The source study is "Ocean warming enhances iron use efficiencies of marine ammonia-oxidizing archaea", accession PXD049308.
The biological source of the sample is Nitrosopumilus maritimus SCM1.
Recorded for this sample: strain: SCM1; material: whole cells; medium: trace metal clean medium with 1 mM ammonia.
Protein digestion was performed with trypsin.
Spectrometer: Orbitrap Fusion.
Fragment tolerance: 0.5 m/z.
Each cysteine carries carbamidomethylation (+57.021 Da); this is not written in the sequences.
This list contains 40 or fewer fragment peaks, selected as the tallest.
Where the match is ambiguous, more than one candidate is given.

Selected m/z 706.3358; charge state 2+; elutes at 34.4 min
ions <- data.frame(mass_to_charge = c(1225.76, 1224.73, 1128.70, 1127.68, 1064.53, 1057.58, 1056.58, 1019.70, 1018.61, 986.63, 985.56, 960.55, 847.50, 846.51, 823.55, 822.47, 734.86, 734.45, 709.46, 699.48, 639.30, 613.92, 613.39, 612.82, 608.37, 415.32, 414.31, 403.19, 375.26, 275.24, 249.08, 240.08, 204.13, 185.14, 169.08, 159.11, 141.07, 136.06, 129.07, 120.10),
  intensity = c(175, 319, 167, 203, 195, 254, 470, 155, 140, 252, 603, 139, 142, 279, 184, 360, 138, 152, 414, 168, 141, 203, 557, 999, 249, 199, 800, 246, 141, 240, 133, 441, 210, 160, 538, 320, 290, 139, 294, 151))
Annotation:
y4 414.31
y1-H2O 129.07
y8 846.51
y2 204.13
y4 13C 415.32
y7 699.48
immonium F 120.10
y8 13C 847.50
y10 1018.61
Possible sequences:
* DMM(+15.99)TAFDGIPLGK (80%)
* DM(+15.99)MTAFDGIPLGK (10%)